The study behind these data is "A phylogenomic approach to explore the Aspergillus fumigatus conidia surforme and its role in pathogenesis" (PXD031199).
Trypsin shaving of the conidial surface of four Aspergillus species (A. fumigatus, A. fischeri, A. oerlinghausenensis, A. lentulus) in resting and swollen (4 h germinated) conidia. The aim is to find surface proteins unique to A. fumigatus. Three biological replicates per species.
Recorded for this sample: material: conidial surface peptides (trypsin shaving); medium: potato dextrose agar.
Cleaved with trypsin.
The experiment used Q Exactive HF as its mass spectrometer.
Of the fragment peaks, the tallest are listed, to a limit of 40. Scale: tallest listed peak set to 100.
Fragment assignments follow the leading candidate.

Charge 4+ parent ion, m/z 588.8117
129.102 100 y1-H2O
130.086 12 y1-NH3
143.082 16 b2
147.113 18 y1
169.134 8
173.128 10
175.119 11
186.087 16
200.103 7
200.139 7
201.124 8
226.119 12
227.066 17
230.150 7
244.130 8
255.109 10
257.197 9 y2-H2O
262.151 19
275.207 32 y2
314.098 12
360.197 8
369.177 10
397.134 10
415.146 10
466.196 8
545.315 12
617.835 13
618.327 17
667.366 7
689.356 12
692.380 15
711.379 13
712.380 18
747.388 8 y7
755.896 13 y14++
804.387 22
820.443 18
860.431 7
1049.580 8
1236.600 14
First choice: AAQGDLSAKPVRAPNEGSNVDKK
Chance of being right: 60%
Neutral mass: 2351.218 Da